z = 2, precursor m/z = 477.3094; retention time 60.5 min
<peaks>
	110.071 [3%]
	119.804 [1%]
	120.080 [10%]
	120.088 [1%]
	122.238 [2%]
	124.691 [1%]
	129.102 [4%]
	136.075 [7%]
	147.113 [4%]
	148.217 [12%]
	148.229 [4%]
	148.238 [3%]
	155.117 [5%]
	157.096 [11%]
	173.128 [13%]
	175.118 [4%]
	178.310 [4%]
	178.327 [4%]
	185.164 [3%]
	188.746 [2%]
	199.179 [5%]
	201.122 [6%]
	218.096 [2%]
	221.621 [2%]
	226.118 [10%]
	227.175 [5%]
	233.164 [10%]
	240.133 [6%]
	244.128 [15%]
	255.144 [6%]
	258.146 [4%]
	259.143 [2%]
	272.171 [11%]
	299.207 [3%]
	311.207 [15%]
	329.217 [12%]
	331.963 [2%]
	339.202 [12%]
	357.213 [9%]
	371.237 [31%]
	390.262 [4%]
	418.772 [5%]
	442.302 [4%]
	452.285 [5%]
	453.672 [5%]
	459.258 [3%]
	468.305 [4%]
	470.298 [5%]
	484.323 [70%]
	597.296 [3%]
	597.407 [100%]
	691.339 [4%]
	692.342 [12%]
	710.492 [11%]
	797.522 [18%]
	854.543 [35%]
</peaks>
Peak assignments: y1 175.118, y2 272.171, y3 371.237, y4 484.323, y5 597.407, y5(2+) 299.207, y6 710.492, y7 797.522, y8 854.543, b2 157.096, b3 244.128, b4 357.213, b5 470.298, y2-NH3 255.144, y7-H2O(2+) 390.262, y8-H2O(2+) 418.772, b3-H2O 226.118, b4-H2O 339.202, b5-H2O 452.285, a2 129.102, a4 329.217, a5 442.302, parent-H2O(2+) 468.305, SI-CO internal 173.128, IL-CO internal 199.179, SI internal 201.122, IL internal 227.175, GSI-H2O internal 240.133, GSI internal 258.146
Best candidate: VGSILIVPR
Match probability: 0.99
Could also be: none in contention
Modifications: none
Chemical formula: C44H80N12O11
Monoisotopic mass: 952.6070 Da
Mass error: -2.8 ppm
Explained intensity: 77%
Backbone bonds with an ion: 8 of 8
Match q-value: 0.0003
Measured neutral mass: 952.604 Da

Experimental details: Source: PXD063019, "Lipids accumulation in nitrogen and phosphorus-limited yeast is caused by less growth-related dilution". The study's record names Yarrowia lipolytica and Rhodotorula toruloides. Experimental condition: strain: IFO0880; material: cells; method: label-free data-dependent acquisition, Orbitrap Fusion Lumos. Proteolysis: trypsin. Fragmentation by HCD.